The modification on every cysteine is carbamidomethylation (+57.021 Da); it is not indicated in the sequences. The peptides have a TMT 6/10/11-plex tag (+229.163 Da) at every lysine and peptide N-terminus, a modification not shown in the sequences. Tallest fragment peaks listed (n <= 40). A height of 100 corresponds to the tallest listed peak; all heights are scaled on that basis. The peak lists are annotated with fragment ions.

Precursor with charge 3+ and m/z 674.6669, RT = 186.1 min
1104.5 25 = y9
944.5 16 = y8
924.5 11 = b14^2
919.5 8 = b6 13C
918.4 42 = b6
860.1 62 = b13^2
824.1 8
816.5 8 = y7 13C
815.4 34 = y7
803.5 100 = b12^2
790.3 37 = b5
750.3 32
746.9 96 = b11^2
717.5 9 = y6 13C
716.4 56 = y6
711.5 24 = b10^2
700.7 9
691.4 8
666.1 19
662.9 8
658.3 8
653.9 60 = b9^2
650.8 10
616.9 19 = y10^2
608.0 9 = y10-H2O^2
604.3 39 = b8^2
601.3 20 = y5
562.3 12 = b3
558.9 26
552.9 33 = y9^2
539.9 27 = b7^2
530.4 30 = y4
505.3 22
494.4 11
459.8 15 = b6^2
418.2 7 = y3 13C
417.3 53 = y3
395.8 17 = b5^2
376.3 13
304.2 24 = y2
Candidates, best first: {"NSMDIQCEVDALLER": "99%"}
PTMs: only the fixed ones; Chemical formula: C80[13C]4H141N22[15N]O30S2; Calculated mass: 2020.9761 Da; Explained intensity: 84%; Cleavages seen: 11 of 14; Protein: Kinesin-like protein KIF23 (KIF23, Q02241); Taxon: Homo sapiens; Observed mass: 2020.979 Da; Order not fixed by the main ion series: N1-M3, D4-I5

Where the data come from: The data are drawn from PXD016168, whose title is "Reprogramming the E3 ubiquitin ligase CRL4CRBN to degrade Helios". The material is from Homo sapiens. Recorded for this sample: run type: fraction series; strain: Jurkat; material: cells; health: T-cell acute lymphoblastic leukemia cell line; time: 4 hours; tmt channels: vehicle (DMSO) x3, ALV1 1 µM, ALV2 1 µM; fraction: 3. The protease used was trypsin. Acquisition details: instrument Orbitrap Fusion Lumos, fragmentation CID. Fragment masses are of low resolution, good to about 0.5 m/z.